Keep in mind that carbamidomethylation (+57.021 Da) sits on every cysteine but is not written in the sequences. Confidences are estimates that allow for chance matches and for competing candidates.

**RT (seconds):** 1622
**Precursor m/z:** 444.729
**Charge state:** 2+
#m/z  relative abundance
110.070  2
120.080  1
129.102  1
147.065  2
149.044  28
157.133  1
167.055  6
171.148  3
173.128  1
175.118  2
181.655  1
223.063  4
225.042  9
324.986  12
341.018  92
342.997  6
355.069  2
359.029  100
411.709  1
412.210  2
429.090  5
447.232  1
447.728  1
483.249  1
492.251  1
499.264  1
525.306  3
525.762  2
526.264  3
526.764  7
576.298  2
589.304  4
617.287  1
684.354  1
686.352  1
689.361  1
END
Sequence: LADPPM[Oxidation]TK, probability 90%
Monoisotopic mass: 887.4423 Da
Matched intensity: 4%
Order not fixed by the main ion series: L1-D3, P5-K8
Fragment matches:
mz,ion
492.251,y4
589.304,y5
129.102,y1-18
525.306,y5-64
157.133,a2

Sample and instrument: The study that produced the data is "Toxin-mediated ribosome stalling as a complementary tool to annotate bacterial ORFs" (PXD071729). Source organism: Mycobacterium tuberculosis H37Rv. Protease used: trypsin. The mass spectrometer used for acquisition was Orbitrap Eclipse.